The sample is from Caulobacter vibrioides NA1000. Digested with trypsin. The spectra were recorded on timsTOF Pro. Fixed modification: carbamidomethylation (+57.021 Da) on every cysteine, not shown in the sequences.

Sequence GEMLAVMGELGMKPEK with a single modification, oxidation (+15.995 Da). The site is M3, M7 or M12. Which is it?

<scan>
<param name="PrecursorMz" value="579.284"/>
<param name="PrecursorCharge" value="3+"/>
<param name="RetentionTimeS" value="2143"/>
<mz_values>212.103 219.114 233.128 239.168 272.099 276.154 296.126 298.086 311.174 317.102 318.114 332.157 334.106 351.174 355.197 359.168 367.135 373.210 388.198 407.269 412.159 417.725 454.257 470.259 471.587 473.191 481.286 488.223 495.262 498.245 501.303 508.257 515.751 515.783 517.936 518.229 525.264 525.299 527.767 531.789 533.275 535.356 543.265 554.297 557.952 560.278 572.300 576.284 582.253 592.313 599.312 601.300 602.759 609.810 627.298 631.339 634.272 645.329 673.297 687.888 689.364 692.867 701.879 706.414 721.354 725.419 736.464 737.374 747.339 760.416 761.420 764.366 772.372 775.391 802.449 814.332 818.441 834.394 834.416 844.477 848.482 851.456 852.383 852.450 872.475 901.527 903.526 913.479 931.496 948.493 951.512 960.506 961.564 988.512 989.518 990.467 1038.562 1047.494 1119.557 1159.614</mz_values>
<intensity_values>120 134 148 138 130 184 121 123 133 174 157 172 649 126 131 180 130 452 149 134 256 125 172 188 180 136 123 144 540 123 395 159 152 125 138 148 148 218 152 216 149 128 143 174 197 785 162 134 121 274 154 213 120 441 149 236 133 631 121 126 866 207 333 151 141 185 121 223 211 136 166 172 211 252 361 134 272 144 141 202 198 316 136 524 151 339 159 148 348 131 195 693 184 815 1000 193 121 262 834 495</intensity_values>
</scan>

There is a fit between b3 at 334.106, y10^2 at 560.278 and y10 at 1119.557 and M3, and none between b3 at 334.106, y10^2 at 560.278 and y10 at 1119.557 and M7. M3 accounts for y6 at 689.364, y9 at 988.512 and y10 at 1119.557, which M12 cannot do. The modification sits at M3, so the peptide is GEM[Oxidation]LAVMGELGMKPEK.

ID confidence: 0.99
Peak identities: 276.15: y2 | 373.21: y3 | 501.30: y4 | 689.36: y6 | 802.45: y7 | 931.50: y8 | 988.51: y9 | 1119.56: y10 | 560.28: y10^2 | 609.81: y11^2 | 645.33: y12^2 | 701.88: y13^2 | 775.39: y14^2 | 334.11: b3 | 518.23: b5 | 1047.49: b10 | 355.20: y3-18 | 913.48: y8-18 | 601.30: y11-17^2 | 692.87: y13-18^2 | 557.95: precursor-64^3 | 318.11: internal-MGE | 989.52: y9 iso1